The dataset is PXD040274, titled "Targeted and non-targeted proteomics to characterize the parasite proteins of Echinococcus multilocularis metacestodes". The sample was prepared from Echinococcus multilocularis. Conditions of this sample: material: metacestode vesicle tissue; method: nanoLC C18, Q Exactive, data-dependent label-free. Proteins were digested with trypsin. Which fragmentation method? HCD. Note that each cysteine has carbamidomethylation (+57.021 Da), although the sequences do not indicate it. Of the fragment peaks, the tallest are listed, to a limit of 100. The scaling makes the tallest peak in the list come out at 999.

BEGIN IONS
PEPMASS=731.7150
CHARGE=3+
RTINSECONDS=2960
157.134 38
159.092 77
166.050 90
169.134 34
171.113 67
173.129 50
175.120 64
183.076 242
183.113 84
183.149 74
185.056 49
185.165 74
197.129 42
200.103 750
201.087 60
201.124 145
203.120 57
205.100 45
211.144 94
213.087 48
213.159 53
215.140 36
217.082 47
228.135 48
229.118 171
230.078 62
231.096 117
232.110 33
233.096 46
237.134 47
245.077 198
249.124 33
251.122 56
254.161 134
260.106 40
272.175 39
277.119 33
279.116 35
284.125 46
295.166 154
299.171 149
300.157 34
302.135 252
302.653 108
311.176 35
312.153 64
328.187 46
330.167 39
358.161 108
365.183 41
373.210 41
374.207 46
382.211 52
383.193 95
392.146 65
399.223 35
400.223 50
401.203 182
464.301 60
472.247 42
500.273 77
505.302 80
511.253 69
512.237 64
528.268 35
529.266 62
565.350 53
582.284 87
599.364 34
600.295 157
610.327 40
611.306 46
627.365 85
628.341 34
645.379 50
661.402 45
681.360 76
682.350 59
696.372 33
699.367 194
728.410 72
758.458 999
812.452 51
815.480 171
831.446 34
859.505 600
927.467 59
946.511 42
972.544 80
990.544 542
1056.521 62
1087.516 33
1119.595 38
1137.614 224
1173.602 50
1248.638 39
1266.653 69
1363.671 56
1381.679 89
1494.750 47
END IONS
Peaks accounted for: [(171.113, "internal AV"), (173.129, "internal VT-CO"), (183.076, "b2-NH3"), (183.113, "internal VT-H2O"), (183.149, "internal PL-CO"), (185.165, "internal VL-CO"), (200.103, "b2"), (201.087, "internal EA"), (201.124, "internal VT"), (205.100, "internal MT-CO"), (211.144, "internal PL"), (213.087, "internal TE-H2O"), (213.159, "internal VL"), (217.082, "internal DE-CO"), (228.135, "internal QV"), (229.118, "internal LD"), (231.096, "internal TE"), (233.096, "internal MT"), (245.077, "internal DE"), (249.124, "internal EF-CO"), (251.122, "internal FM-CO"), (254.161, "internal PR"), (277.119, "internal EF"), (279.116, "internal FM"), (284.125, "internal TEA-H2O"), (295.166, "y2"), (299.171, "b3"), (300.157, "internal EAV"), (302.135, "internal TEA"), (312.153, "internal VTE-H2O"), (328.187, "internal VLD"), (330.167, "internal VTE"), (358.161, "internal LDE"), (374.207, "internal PLY"), (382.211, "b4-H2O"), (383.193, "b4-NH3"), (392.146, "internal DEF"), (399.223, "internal AVLD"), (400.223, "b4"), (401.203, "internal VTEA"), (464.301, "internal PRPL"), (505.302, "y4"), (511.253, "b5-H2O"), (512.237, "b5-NH3"), (529.266, "b5"), (582.284, "b6-H2O"), (600.295, "b6"), (627.365, "internal PRPLY"), (661.402, "y5"), (681.360, "b7-H2O"), (682.350, "b7-NH3"), (699.367, "b7"), (758.458, "y6"), (812.452, "b8"), (859.505, "y7"), (927.467, "b9"), (972.544, "y8-H2O"), (990.544, "y8"), (1056.521, "b10"), (1119.595, "y9-H2O"), (1137.614, "y9"), (1248.638, "y10-H2O"), (1266.653, "y10"), (1363.671, "y11-H2O"), (1381.679, "y11"), (1494.750, "y12")]
Likeliest peptide: AQVTEAVLDEFMTPRPLYL
Probability: 0.99
Share of listed intensity explained: 82%; Cleavages seen: 15 of 18; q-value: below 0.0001; Source protein: Tryptophan--tRNA ligase, cytoplasmic (EmuJ_000394100, A0A068XWZ2); Residues: 394-412; Taxon: Echinococcus multilocularis; Measured neutral mass: 2192.123 Da; Order not shown by the fragments: A1-Q2, P16-L17, Y18-L19